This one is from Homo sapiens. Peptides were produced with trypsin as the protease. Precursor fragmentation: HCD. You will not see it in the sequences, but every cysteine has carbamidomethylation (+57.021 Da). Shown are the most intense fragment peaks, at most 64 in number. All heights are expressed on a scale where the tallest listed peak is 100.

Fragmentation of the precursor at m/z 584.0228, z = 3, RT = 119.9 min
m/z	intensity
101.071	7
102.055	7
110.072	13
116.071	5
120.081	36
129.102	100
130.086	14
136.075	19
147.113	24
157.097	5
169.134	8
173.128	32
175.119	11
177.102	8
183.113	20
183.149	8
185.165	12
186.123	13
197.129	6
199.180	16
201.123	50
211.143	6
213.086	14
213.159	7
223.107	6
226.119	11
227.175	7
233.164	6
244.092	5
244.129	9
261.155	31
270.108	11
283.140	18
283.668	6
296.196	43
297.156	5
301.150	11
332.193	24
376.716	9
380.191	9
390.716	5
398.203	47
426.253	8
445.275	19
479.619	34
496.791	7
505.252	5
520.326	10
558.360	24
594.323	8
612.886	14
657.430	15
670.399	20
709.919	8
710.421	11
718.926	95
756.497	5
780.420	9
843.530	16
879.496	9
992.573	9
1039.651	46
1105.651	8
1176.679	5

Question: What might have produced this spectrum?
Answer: LSLPN(deam)GKPVSVVLLANK, 0.99

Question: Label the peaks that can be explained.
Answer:
147.113,y1
261.155,y2
332.193,y3
445.275,y4
558.360,y5
657.430,y6
756.497,y7
843.530,y8
1039.651,y10
520.326,y10^2+
612.886,y12^2+
670.399,y13^2+
718.926,y14^2+
479.619,y14^3+
201.123,b2
129.102,y1-H2O
130.086,y1-NH3
244.129,y2-NH3
709.919,y14-H2O^2+
183.113,b2-H2O
296.196,b3-H2O
173.128,a2
169.134,internal PV-CO
183.149,internal LP-CO
185.165,internal VL-CO
186.123,internal GK
197.129,internal PV
199.180,internal LL-CO
211.143,internal LP
213.086,internal PN(deam)
213.159,internal VL
227.175,internal LL
270.108,internal PN(deam)G
301.150,internal N(deam)GK
398.203,internal PN(deam)GK
594.323,internal PN(deam)GKPV
710.421,y14-H2O^2+ iso1